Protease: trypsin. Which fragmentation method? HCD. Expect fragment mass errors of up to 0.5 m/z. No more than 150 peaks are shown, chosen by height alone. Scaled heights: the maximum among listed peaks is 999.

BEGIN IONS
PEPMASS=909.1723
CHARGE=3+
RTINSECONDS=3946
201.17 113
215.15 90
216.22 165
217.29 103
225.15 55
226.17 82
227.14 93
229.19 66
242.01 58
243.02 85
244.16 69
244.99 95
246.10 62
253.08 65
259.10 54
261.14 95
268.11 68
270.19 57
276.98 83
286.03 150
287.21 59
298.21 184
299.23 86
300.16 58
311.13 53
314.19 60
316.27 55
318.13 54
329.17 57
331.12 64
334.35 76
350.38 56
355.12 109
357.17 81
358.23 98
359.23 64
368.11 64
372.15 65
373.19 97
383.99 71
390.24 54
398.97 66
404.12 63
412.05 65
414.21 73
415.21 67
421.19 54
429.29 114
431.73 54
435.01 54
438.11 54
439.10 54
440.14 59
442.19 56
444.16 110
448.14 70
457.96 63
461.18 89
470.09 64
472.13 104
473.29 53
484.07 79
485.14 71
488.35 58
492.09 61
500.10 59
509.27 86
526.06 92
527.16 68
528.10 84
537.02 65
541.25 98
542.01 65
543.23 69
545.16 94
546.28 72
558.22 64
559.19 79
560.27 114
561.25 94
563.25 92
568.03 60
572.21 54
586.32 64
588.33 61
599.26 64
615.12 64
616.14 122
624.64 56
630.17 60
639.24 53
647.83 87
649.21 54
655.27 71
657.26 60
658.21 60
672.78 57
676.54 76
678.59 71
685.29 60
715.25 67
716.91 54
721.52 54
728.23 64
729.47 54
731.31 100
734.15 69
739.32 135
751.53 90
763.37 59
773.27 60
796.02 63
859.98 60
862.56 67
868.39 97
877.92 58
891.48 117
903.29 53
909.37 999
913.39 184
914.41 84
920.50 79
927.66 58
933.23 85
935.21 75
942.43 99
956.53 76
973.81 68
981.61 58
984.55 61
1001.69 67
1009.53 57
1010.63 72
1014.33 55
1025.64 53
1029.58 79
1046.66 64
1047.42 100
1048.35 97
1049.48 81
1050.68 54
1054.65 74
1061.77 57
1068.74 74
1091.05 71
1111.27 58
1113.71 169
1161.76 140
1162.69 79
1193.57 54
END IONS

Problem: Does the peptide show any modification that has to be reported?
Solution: No reportable modification.

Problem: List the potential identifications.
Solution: IREALGVELSIGNLFEAPTVAGLAER 98%

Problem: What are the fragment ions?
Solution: 545.16 = y5 | 715.25 = y7 +VA | 913.39 = y9 +PT | 984.55 = y10 +A | 739.32 = b7 | 868.39 = b8 +E | 435.01 = b8++ | 1091.05 = b21++ | 903.29 = p-H2O+++ | 914.41 = y9 iso1